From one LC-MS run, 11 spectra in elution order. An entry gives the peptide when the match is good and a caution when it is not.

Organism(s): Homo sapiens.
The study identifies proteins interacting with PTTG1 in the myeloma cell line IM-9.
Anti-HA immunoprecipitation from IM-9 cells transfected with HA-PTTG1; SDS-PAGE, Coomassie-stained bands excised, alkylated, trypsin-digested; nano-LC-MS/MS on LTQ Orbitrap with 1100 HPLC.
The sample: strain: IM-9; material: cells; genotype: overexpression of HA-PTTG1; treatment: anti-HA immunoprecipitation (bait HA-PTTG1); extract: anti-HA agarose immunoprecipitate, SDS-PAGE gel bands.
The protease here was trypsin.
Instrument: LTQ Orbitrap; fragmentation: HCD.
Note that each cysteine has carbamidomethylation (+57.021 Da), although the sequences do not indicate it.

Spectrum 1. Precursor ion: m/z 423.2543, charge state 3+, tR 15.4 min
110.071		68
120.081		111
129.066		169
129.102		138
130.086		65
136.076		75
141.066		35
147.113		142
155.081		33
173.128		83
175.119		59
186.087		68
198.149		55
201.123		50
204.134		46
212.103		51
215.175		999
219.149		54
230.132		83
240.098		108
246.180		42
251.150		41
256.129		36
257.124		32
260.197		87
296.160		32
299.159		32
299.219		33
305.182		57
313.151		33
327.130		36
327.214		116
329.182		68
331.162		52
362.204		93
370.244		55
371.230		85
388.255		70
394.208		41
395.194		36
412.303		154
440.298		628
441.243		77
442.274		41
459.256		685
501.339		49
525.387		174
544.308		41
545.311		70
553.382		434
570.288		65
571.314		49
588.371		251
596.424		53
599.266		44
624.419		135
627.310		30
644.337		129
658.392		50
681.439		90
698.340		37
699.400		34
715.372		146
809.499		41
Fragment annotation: y1 at 147.113 | y2 at 204.134 | y3 at 305.182 | y4 at 362.204 | y5 at 459.256 | y5(2+) at 230.132 | y7 at 644.337 | y8 at 715.372 | b3 at 327.214 | b4 at 440.298 | b5 at 553.382 | b6 at 624.419 | b7 at 681.439 | b8 at 809.499 | y1-H2O at 129.102 | y1-NH3 at 130.086 | y5-H2O at 441.243 | y6-NH3 at 570.288 | y7-NH3 at 627.310 | y8-NH3 at 698.340 | a3 at 299.219 | a4 at 412.303 | a5 at 525.387 | a6 at 596.424 | AG internal at 129.066 | PG internal at 155.081 | GQ internal at 186.087 | PGT internal at 256.129 | AGQ internal at 257.124 | PGTG internal at 313.151
Peptide: RAVLIAGQPGTGK
Reliability: near certain, 99%
Alternative assignments: none in contention
Mods: none
Chemical formula: C55H98N18O16
Protein match: RuvB-like 2 (RUVBL2, Q9Y230)
Specificity: one end was not made by the enzyme

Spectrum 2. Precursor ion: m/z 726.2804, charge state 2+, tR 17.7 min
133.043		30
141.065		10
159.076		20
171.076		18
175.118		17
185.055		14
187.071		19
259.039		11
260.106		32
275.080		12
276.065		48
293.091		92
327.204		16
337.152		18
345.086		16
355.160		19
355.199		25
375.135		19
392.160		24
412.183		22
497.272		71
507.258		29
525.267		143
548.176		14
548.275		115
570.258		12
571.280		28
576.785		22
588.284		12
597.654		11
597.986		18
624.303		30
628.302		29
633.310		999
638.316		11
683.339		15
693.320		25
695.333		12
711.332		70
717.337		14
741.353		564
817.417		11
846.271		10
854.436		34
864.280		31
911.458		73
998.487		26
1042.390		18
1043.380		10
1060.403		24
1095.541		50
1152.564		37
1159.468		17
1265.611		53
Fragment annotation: y2 at 293.091 | y3 at 392.160 | y5 at 588.284 | b5 at 548.176 | b9 at 864.280 | b11 at 1060.403 | b12 at 1159.468 | y2-H2O at 275.080 | y2-NH3 at 276.065 | y3-NH3 at 375.135 | b2-H2O at 185.055 | b3-H2O at 345.086 | b9-H2O at 846.271 | b11-H2O at 1042.390 | b11-NH3 at 1043.380 | immonium C(cam) at 133.043
Peptide: DSCQGDSGGPVVCN
Reliability: very likely, 90%
Alternative assignments: none in contention
Mods: only the fixed ones
Chemical formula: C54H86N18O25S2
Specificity: one end was not made by the enzyme

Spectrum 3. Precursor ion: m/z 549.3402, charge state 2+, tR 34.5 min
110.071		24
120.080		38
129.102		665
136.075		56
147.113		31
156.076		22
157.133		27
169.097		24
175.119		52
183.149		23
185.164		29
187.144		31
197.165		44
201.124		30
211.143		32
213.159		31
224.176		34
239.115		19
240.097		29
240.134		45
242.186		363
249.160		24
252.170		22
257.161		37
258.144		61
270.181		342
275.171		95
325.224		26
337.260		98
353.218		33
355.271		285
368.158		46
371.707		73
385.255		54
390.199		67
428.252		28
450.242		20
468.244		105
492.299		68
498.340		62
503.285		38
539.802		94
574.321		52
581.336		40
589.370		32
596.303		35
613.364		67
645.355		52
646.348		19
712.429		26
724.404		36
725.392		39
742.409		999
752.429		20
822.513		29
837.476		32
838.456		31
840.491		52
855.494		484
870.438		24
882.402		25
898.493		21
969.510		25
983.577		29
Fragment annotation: y1 at 175.119 | y4 at 645.355 | y5 at 742.409 | y5(2+) at 371.707 | y6 at 855.494 | y6(2+) at 428.252 | b2 at 242.186 | b3 at 355.271 | y5-NH3 at 725.392 | y6-NH3 at 838.456 | b2-H2O at 224.176 | b3-H2O at 337.260 | LP-CO internal at 183.149 | LP internal at 211.143
Peptide: KLLPWQRR via the M+1 peak
Reliability: very likely, 90%
Alternative assignments: none in contention
Mods: none
Chemical formula: C51H85N17O10
Protein match: SURP and G-patch domain-containing protein 2 (SUGP2, Q8IX01)

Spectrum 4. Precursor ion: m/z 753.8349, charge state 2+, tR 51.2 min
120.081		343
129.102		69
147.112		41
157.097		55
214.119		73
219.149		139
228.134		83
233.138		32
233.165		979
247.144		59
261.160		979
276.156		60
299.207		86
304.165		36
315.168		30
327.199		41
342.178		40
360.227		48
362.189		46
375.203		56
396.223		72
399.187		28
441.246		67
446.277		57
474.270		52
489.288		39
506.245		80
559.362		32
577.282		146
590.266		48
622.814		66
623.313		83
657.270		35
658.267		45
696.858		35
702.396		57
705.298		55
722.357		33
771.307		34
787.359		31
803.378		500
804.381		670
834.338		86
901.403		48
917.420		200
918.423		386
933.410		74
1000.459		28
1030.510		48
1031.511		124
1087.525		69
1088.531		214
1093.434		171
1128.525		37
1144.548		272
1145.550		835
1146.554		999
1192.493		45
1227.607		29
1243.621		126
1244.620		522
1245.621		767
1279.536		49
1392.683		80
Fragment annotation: y4 at 590.266 | y5 at 705.298 | y6 at 834.338 | y7 at 933.410 | y8 at 1093.434 | y9 at 1192.493 | y10 at 1279.536 | b2 at 157.097 | b3 at 228.134 | b4 at 315.168 | b9 at 917.420 | b5-H2O at 396.223 | a2 at 129.102
Peptide: GVASVCVEDWNN(+0.98)R
Reliability: toss-up, 60%
Alternative assignments: GVASVCVEDWN(+0.98)NR (long shot, 25%); anything else (long shot, 15%)
The fragments leave the site open.

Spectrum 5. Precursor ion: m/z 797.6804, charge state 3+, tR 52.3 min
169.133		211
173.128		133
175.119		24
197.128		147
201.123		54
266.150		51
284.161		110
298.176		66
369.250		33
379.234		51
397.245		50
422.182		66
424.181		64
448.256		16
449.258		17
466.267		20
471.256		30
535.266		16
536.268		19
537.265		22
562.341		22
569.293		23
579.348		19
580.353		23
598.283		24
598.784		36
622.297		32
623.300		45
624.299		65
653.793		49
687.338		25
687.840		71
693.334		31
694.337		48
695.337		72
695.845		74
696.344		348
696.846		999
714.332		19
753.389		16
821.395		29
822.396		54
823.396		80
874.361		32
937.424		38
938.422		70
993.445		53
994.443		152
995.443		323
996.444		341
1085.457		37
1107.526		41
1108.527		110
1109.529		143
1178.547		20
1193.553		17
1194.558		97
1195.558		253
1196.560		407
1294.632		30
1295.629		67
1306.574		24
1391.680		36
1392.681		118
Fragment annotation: y1 at 175.119 | y11 at 1306.574 | y11(2+) at 653.793 | b6 at 714.332 | b7 at 874.361 | b9 at 1085.457
Peptide: RAGDWQCPNPGCGNQNFAWR
Reliability: likely, 80%
Alternative assignments: anything else (long shot, 20%)

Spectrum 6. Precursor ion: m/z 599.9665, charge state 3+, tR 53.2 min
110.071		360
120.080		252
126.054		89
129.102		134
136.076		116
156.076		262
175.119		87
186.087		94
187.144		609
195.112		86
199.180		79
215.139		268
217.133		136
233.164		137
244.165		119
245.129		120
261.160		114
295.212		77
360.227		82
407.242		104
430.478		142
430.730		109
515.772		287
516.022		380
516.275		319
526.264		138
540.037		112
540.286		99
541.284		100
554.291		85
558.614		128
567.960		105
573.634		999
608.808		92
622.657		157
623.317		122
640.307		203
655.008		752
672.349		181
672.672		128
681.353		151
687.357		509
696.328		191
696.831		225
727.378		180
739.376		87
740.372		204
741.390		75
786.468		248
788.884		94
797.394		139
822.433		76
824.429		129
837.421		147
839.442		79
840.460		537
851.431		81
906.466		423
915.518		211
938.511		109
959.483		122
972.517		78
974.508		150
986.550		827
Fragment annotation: y1 at 156.076 | y5 at 554.291 | y6 at 740.372 | y7 at 797.394 | y12(2+) at 696.328 | b4 at 407.242 | immonium H at 110.071 | y12(2+) M+1 at 696.831
Peptide: LGVHPLSCHGWVLGEH
Reliability: very likely, 90%
Alternative assignments: none in contention
Mods: only the fixed ones
Chemical formula: C81H120N24O21S
Protein match: L-lactate dehydrogenase A chain (LDHA, P00338)
Specificity: one end was not made by the enzyme

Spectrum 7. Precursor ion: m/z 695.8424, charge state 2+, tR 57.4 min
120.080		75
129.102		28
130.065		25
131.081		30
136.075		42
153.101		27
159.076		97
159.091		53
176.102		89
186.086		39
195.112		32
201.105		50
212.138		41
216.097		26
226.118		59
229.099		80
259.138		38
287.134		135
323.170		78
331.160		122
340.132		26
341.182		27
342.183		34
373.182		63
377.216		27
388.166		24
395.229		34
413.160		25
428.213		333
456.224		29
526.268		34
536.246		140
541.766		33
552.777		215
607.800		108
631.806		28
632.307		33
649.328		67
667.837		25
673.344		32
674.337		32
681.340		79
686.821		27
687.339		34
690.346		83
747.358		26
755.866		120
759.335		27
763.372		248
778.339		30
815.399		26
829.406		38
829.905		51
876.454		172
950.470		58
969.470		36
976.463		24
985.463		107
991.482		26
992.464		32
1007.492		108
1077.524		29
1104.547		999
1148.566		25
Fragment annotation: y3 at 373.182 | y4 at 536.246 | y5 at 649.328 | y6 at 763.372 | y7 at 876.454 | y8 at 1007.492 | y9 at 1104.547 | y9(2+) at 552.777 | b2 at 159.076 | b3 at 287.134 | y5-NH3 at 632.307 | y10-H2O(2+) at 607.800 | a2 at 131.081 | a3 at 259.138 | GQ internal at 186.086 | PM-CO internal at 201.105 | QP internal at 226.118 | PM internal at 229.099 | PMI internal at 342.183 | PMIN internal at 456.224 | immonium Y at 136.075
Peptide: TGQPMINLYTD(-18.01)R
Reliability: toss-up, 55%
Alternative assignments: TGQPMINLYT(-18.01)DR (long shot, 30%); anything else (long shot, 15%)
The fragments leave the site open.
Protein match: RNA-binding protein FUS (FUS, P35637)

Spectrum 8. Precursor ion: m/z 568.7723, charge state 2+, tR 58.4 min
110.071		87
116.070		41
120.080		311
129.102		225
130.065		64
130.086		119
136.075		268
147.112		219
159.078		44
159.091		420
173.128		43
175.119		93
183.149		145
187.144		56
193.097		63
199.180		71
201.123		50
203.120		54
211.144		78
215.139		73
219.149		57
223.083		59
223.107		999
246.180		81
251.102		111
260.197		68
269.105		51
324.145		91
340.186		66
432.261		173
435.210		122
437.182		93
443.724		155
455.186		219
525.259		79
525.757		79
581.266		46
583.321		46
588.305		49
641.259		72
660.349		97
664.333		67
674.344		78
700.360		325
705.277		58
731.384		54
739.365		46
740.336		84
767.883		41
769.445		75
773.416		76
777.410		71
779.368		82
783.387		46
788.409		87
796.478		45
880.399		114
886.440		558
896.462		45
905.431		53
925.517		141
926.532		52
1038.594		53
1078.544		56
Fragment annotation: y1 at 147.112 | y2 at 246.180 | y3 at 432.261 | y5 at 700.360 | y6 at 886.440 | y6(2+) at 443.724 | y7(2+) at 525.259 | b2 at 251.102 | b3 at 437.182 | b5 at 705.277 | y1-H2O at 129.102 | y1-NH3 at 130.086 | y6-NH3(2+) at 435.210 | a2 at 223.107 | MH internal at 269.105 | HW internal at 324.145 | WMH internal at 455.186 | immonium H at 110.071 | immonium Y at 136.075 | immonium W at 159.091 | y7(2+) M+1 at 525.757
Peptide: SYWMHWVK
Reliability: near certain, 99%
Alternative assignments: none in contention
Mods: none
Chemical formula: C56H73N13O11S
Specificity: one end was not made by the enzyme

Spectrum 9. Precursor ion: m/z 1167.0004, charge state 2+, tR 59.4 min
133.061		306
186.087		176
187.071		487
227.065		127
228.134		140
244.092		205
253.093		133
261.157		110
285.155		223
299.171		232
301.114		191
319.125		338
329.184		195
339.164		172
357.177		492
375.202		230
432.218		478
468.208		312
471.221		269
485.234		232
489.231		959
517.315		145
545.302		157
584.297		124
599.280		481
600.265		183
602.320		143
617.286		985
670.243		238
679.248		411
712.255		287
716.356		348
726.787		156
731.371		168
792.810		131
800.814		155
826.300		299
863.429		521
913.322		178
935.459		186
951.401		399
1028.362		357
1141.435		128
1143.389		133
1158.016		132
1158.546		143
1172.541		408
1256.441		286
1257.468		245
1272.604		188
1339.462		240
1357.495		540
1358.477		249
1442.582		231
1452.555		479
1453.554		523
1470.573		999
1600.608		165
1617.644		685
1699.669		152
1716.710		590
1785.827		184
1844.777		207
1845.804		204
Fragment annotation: y1 at 133.061 | y3 at 319.125 | y5 at 489.231 | y6 at 617.286 | y7 at 716.356 | y8 at 863.429 | b2 at 253.093 | b6 at 712.255 | b7 at 826.300 | b8 at 913.322 | b9 at 1028.362 | b11 at 1256.441 | b12 at 1357.495 | b12(2+) at 679.248 | b13 at 1470.573 | b14 at 1617.644 | b15 at 1716.710 | b16 at 1844.777 | b17(2+) at 951.401 | y2-H2O at 244.092 | y3-H2O at 301.114 | y5-H2O at 471.221 | y6-H2O at 599.280 | y6-NH3 at 600.265 | b12-H2O at 1339.462 | b12-H2O(2+) at 670.243 | b13-H2O at 1452.555 | b13-NH3 at 1453.554 | b13-H2O(2+) at 726.787 | b14-NH3 at 1600.608 | b14-NH3(2+) at 800.814 | b15-NH3 at 1699.669 | a13 at 1442.582 | QG internal at 186.087 | GE internal at 187.071 | VQ internal at 228.134 | VQG internal at 285.155 | QGL internal at 299.171 | NTI internal at 329.184 | GLGE internal at 357.177 | FVQ internal at 375.202
Peptide: HDSEQDNSDNNTIFVQGLGEN
Reliability: near certain, 99%
Alternative assignments: none in contention
Mods: none
Chemical formula: C94H141N29O41
Protein match: RNA-binding protein FUS (FUS, P35637)
Specificity: one end was not made by the enzyme

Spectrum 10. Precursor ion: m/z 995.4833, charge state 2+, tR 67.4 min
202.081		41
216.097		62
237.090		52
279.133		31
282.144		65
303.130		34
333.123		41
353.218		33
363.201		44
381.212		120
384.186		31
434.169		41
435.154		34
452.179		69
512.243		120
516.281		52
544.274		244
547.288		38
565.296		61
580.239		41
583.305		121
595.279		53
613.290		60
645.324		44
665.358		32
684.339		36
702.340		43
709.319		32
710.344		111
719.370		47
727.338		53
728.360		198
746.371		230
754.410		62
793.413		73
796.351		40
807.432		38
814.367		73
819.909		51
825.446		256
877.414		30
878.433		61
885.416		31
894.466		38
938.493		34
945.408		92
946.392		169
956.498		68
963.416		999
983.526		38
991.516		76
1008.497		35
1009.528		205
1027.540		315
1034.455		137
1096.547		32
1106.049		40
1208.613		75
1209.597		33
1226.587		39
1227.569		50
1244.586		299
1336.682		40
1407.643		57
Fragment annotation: y2 at 237.090 | y4 at 452.179 | y5 at 580.239 | y10 at 963.416 | y11 at 1034.455 | y13 at 1244.586 | y14 at 1407.643 | b6 at 583.305 | b7 at 746.371 | b9 at 956.498 | b10 at 1027.540 | y3-H2O at 333.123 | y4-H2O at 434.169 | y4-NH3 at 435.154 | y10-H2O at 945.408 | y10-NH3 at 946.392 | y13-H2O at 1226.587 | y13-NH3 at 1227.569 | b3-H2O at 282.144 | b6-H2O at 565.296 | b7-H2O at 728.360 | b9-H2O at 938.493 | b10-H2O at 1009.528 | NS internal at 202.081 | TN internal at 216.097 | TNS internal at 303.130 | PPSV internal at 381.212 | PGSAA internal at 384.186 | PGSAAQ internal at 512.243 | PPSVY internal at 544.274
Peptide: TTPPSVYPLAPGSAAQTNSM
Reliability: very likely, 90%
Alternative assignments: none in contention
Mods: none
Chemical formula: C86H136N22O30S
Specificity: one end was not made by the enzyme

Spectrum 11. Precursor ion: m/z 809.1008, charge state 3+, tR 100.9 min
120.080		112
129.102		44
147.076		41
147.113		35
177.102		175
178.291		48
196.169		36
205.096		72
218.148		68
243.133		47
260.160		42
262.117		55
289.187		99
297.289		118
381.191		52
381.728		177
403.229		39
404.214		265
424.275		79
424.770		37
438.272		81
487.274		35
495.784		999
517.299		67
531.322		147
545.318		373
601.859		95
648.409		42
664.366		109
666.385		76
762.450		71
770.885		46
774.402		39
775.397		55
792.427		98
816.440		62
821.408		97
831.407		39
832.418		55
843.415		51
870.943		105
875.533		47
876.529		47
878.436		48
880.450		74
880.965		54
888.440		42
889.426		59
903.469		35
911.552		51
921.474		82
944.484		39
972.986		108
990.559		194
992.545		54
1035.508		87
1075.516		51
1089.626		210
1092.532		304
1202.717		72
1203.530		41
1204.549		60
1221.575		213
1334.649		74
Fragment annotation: none made
Peptide: no reliable match